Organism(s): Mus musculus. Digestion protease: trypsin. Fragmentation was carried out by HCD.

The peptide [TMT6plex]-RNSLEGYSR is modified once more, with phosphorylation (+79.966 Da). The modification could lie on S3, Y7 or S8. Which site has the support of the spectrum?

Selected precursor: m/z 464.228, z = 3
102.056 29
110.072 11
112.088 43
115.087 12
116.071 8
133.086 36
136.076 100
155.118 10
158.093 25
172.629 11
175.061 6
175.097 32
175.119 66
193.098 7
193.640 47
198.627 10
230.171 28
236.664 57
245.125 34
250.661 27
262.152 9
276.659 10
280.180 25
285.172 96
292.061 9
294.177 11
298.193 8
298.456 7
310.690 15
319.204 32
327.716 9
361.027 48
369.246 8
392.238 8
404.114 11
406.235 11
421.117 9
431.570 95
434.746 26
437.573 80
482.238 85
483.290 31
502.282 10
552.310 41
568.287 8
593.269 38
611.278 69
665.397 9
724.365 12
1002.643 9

The fragment evidence, y4 at 482.238, y5 at 611.278 and y6 at 724.365, agrees with S3 but not with Y7. The signal assigned to y4 at 482.238, y5 at 611.278 and y6 at 724.365 is compatible with S3 and not with S8. [TMT6plex]-RNS[Phospho]LEGYSR, with S3 as the site.

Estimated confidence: secure, 99%
Assigned peaks: y1 175.119; y2 262.152; y4 482.238; y5 611.278; y6 724.365; b1^2 193.640; b2^2 250.661; y1-NH3 158.093; y2-NH3 245.125; y5-H2O 593.269; b2-NH3 483.290; b3-H3PO4^2 285.172; b5-H3PO4^2 406.235; b6-H3PO4^2 434.746; p-H3PO4^3 431.570; immonium E 102.056; immonium R-NH3 112.088; immonium Y 136.076; cleaved tag 230.171